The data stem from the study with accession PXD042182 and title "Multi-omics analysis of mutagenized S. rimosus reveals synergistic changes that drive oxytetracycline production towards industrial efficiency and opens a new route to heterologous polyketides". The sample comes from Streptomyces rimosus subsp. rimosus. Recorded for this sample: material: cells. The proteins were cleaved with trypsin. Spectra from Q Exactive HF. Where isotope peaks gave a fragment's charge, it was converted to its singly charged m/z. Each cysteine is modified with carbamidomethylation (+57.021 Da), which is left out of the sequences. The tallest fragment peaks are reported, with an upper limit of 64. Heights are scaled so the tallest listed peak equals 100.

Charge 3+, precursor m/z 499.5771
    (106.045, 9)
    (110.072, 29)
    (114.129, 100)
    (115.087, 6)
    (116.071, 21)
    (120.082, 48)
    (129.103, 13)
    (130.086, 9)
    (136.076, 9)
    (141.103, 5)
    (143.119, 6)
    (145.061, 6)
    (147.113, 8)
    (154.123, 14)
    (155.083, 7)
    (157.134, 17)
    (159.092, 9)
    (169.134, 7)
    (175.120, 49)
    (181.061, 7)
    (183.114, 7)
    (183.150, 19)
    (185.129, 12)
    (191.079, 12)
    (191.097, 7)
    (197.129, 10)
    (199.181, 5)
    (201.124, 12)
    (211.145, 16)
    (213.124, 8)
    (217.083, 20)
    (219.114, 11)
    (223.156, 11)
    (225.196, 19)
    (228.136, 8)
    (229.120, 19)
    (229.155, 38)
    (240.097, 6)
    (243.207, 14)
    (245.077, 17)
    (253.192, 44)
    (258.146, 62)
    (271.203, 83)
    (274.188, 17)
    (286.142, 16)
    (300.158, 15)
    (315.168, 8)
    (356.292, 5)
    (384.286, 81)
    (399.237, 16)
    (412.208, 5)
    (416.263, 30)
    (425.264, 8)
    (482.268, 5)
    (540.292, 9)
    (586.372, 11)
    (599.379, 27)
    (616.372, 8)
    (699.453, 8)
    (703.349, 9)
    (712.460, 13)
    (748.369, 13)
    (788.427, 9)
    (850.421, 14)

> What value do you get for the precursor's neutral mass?
(m/z − 1.00728) × 3 = 1495.709 Da.

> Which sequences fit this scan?
DEFAAIFYDIHR, 0.99

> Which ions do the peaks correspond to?
y1 175.120 | y3 425.264 | y4 540.292 | y5 703.349 | y6 850.421 | b2 245.077 | a2 217.083 | immonium H 110.072 | immonium F 120.082 | immonium Y 136.076